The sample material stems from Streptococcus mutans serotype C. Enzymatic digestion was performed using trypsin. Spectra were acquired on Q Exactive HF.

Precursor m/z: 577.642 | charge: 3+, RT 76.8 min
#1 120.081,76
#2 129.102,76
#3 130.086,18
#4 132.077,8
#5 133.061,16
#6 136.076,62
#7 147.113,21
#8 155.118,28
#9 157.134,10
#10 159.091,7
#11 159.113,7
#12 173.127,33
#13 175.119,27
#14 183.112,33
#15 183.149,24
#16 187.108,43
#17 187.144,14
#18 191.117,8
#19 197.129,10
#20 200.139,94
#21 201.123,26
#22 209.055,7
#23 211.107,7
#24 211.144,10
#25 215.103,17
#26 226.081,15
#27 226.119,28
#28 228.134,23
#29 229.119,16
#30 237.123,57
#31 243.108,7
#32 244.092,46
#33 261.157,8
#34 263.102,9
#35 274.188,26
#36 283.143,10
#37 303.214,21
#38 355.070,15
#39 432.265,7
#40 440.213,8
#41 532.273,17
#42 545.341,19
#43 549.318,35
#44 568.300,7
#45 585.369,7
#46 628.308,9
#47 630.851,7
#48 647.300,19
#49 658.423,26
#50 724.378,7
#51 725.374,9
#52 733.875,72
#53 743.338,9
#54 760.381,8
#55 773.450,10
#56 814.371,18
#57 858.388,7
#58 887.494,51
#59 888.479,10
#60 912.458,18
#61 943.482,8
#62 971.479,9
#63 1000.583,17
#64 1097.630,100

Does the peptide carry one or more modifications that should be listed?
No.

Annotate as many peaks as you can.
175.119 y1, 303.214 y2, 545.341 y4, 658.423 y5, 773.450 y6, 887.494 y7, 1000.583 y8, 1097.630 y9, 549.318 y9++, 630.851 y10++, 228.134 b2, 211.107 b2-NH3, 200.139 a2, 440.213 int. PLND, 136.076 imm(Y)

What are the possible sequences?
NLDQYPLNDLLEKR 0.99